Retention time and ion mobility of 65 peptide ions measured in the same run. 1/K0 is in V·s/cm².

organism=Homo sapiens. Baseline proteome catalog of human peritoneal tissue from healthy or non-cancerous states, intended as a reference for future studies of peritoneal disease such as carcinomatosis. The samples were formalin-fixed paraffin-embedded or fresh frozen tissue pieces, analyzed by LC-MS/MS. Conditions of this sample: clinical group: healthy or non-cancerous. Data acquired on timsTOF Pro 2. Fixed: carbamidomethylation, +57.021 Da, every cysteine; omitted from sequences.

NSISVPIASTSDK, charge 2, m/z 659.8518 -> 1/K0 0.939, RT 15.0 min
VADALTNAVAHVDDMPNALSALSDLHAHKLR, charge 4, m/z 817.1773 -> 1/K0 0.980, RT 32.4 min
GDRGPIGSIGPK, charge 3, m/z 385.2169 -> 1/K0 0.707, RT 9.3 min
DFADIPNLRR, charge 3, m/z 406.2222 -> 1/K0 0.719, RT 19.6 min
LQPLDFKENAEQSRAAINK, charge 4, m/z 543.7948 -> 1/K0 0.843, RT 15.9 min
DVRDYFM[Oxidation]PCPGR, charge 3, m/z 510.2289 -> 1/K0 0.736, RT 18.5 min
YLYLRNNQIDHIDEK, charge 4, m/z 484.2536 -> 1/K0 0.792, RT 15.1 min
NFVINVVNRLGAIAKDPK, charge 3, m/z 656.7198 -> 1/K0 0.897, RT 32.0 min
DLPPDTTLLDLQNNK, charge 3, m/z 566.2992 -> 1/K0 0.795, RT 28.5 min
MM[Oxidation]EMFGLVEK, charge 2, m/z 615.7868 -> 1/K0 0.902, RT 24.8 min
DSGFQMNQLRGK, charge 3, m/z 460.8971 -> 1/K0 0.722, RT 12.8 min
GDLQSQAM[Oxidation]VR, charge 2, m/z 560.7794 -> 1/K0 0.857, RT 7.1 min
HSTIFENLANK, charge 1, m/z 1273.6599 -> 1/K0 1.544, RT 14.7 min
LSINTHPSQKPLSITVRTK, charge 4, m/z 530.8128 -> 1/K0 0.814, RT 13.5 min
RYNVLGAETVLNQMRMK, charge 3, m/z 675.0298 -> 1/K0 0.945, RT 25.3 min
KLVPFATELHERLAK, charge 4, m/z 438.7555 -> 1/K0 0.747, RT 17.3 min
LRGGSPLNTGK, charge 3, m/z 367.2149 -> 1/K0 0.663, RT 5.2 min
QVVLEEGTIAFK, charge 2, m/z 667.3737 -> 1/K0 0.934, RT 25.1 min
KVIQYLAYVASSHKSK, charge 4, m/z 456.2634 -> 1/K0 0.729, RT 14.7 min
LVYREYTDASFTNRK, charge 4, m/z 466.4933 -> 1/K0 0.783, RT 12.6 min
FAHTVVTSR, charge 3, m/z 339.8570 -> 1/K0 0.680, RT 5.7 min
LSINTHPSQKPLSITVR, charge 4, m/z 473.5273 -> 1/K0 0.807, RT 15.8 min
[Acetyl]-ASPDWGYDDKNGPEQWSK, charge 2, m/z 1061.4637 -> 1/K0 1.136, RT 23.1 min
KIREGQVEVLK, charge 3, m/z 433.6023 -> 1/K0 0.784, RT 7.0 min
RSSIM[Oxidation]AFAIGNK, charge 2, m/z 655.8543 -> 1/K0 0.931, RT 13.2 min
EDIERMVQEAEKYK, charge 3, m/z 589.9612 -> 1/K0 0.808, RT 23.8 min
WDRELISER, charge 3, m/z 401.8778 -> 1/K0 0.712, RT 12.8 min
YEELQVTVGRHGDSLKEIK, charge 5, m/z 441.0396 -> 1/K0 0.761, RT 14.4 min
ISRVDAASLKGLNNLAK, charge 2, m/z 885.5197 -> 1/K0 1.187, RT 17.2 min
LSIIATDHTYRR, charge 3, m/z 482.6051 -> 1/K0 0.770, RT 10.4 min
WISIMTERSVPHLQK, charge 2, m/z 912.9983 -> 1/K0 1.144, RT 21.1 min
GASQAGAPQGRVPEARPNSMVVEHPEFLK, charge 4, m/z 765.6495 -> 1/K0 0.987, RT 17.0 min
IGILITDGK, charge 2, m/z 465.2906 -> 1/K0 0.786, RT 19.6 min
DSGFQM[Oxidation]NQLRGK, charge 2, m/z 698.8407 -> 1/K0 0.958, RT 7.2 min
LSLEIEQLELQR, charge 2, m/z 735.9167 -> 1/K0 0.979, RT 30.2 min
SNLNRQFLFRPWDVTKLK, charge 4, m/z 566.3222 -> 1/K0 0.794, RT 26.6 min
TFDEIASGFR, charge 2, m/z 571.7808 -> 1/K0 0.829, RT 22.6 min
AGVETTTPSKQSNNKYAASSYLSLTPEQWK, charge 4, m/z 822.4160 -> 1/K0 0.993, RT 23.0 min
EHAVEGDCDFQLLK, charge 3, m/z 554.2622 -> 1/K0 0.773, RT 18.9 min
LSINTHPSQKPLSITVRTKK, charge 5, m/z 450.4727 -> 1/K0 0.795, RT 11.0 min
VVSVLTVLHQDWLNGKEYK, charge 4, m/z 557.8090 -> 1/K0 0.803, RT 31.6 min
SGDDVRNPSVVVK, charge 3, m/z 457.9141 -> 1/K0 0.727, RT 8.2 min
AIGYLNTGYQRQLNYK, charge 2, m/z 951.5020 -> 1/K0 1.145, RT 17.9 min
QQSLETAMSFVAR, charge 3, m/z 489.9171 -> 1/K0 0.792, RT 26.8 min
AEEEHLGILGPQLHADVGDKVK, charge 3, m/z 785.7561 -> 1/K0 0.967, RT 18.2 min
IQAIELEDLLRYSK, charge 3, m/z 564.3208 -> 1/K0 0.822, RT 32.0 min
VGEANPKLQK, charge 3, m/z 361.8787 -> 1/K0 0.694, RT 4.5 min
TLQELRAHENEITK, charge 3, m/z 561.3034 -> 1/K0 0.809, RT 10.0 min
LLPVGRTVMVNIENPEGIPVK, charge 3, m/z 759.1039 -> 1/K0 0.893, RT 29.3 min
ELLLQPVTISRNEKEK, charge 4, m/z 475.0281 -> 1/K0 0.756, RT 16.5 min
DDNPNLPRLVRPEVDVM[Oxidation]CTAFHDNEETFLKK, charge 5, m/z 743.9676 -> 1/K0 0.944, RT 26.3 min
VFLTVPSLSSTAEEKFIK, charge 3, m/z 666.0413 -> 1/K0 0.889, RT 30.7 min
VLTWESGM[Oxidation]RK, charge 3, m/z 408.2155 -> 1/K0 0.705, RT 9.0 min
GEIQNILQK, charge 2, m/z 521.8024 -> 1/K0 0.839, RT 17.3 min
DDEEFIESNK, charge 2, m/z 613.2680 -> 1/K0 0.860, RT 12.4 min
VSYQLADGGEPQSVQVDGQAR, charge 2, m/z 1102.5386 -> 1/K0 1.171, RT 17.5 min
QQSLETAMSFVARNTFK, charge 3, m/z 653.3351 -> 1/K0 0.906, RT 30.8 min
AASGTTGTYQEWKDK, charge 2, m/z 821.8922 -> 1/K0 1.094, RT 8.4 min
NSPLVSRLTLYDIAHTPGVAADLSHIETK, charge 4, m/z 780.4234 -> 1/K0 0.988, RT 31.6 min
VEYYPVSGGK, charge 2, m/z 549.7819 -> 1/K0 0.845, RT 11.1 min
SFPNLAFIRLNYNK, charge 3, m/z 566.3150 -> 1/K0 0.803, RT 30.8 min
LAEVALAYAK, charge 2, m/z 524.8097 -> 1/K0 0.862, RT 18.1 min
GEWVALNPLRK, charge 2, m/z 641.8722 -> 1/K0 0.959, RT 21.1 min
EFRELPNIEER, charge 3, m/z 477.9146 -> 1/K0 0.751, RT 16.4 min
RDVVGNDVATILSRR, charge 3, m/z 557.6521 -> 1/K0 0.849, RT 20.4 min